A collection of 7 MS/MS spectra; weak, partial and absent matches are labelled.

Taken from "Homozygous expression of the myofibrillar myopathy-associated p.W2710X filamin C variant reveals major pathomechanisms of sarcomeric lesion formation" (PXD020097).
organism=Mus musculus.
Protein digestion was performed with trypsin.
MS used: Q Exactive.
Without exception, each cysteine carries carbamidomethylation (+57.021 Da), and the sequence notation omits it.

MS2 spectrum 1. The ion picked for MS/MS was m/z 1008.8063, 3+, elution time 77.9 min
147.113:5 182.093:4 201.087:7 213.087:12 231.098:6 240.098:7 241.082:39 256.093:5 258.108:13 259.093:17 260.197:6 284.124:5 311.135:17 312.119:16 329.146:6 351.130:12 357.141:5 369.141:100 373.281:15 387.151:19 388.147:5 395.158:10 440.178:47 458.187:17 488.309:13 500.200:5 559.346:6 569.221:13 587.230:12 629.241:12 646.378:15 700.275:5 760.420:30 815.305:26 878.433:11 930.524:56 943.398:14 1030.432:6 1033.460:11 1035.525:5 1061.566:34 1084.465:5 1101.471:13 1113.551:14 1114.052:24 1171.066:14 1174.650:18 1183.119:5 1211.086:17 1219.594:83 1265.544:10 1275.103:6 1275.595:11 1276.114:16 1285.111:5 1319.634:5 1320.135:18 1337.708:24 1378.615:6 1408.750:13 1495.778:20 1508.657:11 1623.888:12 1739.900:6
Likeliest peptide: EEQAEPDGTEEADKSAYLMGLNSADLLK
Estimated confidence: 99%
Precursor mass error: +1.8 ppm
Observed mass: 3023.397 Da
Assignments: 147.113 [y1], 201.087 [AE internal], 213.087 [PD internal], 231.098 [a2], 240.098 [EQ-H2O internal], 241.082 [b2-H2O], 258.108 [EQ internal], 259.093 [b2], 260.197 [y2], 311.135 [EQA-H2O internal], 329.146 [EQA internal], 369.141 [b3-H2O], 373.281 [y3], 387.151 [b3], 388.147 [NSAD internal], 440.178 [b4-H2O], 458.187 [b4], 488.309 [y4], 500.200 [PDGTE internal], 559.346 [y5], 569.221 [b5-H2O], 587.230 [b5], 629.241 [PDGTEE internal], 646.378 [y6], 760.420 [y7], 930.524 [y9], 1061.566 [y10], 1113.551 [y21²⁺], 1114.052 [y21²⁺+i], 1171.066 [y22²⁺], 1174.650 [y11], 1211.086 [y23-NH3²⁺], 1219.594 [y23²⁺], 1275.103 [y24-H2O²⁺], 1275.595 [y24-NH3²⁺], 1319.634 [y25²⁺], 1337.708 [y12], 1408.750 [y13], 1495.778 [y14], 1623.888 [y15]

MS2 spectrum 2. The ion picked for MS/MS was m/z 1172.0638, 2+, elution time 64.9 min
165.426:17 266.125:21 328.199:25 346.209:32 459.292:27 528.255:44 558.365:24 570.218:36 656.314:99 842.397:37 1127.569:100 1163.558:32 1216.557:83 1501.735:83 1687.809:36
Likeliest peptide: NYLHQWTCLPDQNDVIQAK
Estimated confidence: 90%
Precursor mass error: +0.7 ppm
Observed mass: 2342.113 Da
Assignments: 266.125 [HQ internal], 328.199 [y3-H2O], 346.209 [y3], 459.292 [y4], 528.255 [b4], 558.365 [y5], 570.218 [PDQND internal], 656.314 [b5], 842.397 [b6], 1127.569 [y10], 1163.558 [prec-NH3²⁺], 1216.557 [b9], 1501.735 [y13], 1687.809 [y14]

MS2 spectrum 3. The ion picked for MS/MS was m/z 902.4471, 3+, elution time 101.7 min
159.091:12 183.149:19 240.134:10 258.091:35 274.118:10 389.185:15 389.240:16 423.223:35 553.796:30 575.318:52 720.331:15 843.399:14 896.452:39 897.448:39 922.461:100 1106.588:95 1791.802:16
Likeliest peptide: GSMLVSWTPPLDNGGSPITGYWLEK
Estimated confidence: 90%
Precursor mass error: -0.5 ppm
Observed mass: 2704.319 Da
Assignments: 159.091 [imm(W)], 258.091 [b3-H2O], 274.118 [SW internal], 389.185 [b4], 389.240 [y3], 423.223 [PPLD internal], 553.796 [y9²⁺], 575.318 [y4], 896.452 [y7], 897.448 [y7+i], 922.461 [y17²⁺], 1106.588 [y9]

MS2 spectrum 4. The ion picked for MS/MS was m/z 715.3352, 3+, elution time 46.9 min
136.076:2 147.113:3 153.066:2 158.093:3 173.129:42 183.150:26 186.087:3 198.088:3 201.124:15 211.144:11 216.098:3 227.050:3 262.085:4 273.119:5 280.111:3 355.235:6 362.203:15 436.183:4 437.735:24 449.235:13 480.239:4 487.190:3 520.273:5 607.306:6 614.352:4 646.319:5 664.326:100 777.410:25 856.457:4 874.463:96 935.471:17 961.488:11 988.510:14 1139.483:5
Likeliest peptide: SLSGQYSCTATNPIGSASSGAK
Estimated confidence: 90%
Precursor mass error: -0.6 ppm
Observed mass: 2142.984 Da
Assignments: 136.076 [imm(Y)], 147.113 [y1], 158.093 [GQ-CO internal], 173.129 [a2], 183.150 [PI-CO internal], 186.087 [GQ internal], 198.088 [TN-H2O internal], 201.124 [b2], 211.144 [PI internal], 216.098 [TN internal], 262.085 [CT internal], 273.119 [SGQ internal], 362.203 [y4], 436.183 [SGQY internal], 437.735 [y10²⁺], 449.235 [y5], 520.273 [y6], 607.306 [y7], 646.319 [y8-H2O], 664.326 [y8], 777.410 [y9], 856.457 [y10-H2O], 874.463 [y10], 988.510 [y11]

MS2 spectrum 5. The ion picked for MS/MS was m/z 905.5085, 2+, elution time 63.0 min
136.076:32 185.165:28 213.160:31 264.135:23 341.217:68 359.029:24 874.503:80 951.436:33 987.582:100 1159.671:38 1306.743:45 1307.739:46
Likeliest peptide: VIQYFATIAATGDLAKK
Estimated confidence: 90%
Precursor mass error: -0.7 ppm
Observed mass: 1809.002 Da
Assignments: 136.076 [imm(Y)], 185.165 [a2], 213.160 [b2], 341.217 [b3], 874.503 [y9], 987.582 [y10], 1159.671 [y12], 1306.743 [y13], 1307.739 [y13+i]

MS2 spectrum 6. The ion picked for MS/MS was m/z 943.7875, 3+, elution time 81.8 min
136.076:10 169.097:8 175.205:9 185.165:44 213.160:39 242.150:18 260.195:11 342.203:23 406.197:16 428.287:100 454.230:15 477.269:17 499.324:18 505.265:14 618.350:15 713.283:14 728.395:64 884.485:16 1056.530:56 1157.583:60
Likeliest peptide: IVEYLQSYDEITAM[Oxidation]TGDGVNDAPALK
Estimated confidence: 90%
Precursor mass error: -0.7 ppm
Observed mass: 2828.341 Da
Assignments: 136.076 [imm(Y)], 169.097 [AP internal], 185.165 [a2], 213.160 [b2], 242.150 [LQ internal], 260.195 [y2], 342.203 [b3], 406.197 [EYL internal], 428.287 [y4], 477.269 [a4], 499.324 [y5], 505.265 [b4], 618.350 [b5], 728.395 [y7], 884.485 [y9], 1056.530 [y11], 1157.583 [y12]

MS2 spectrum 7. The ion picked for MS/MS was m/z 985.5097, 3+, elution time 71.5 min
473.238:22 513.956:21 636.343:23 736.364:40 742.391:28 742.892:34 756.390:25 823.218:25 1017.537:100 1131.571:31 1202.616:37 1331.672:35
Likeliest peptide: KDQTPGKGTLEDQIIQANPALEAFGNAK
Estimated confidence: 60%
Could also be: none of these - 40%
Observed mass: 2953.507 Da
Assignments: 473.238 [b4], 736.364 [y7], 756.390 [b14²⁺], 1017.537 [y10], 1131.571 [y11], 1202.616 [y12]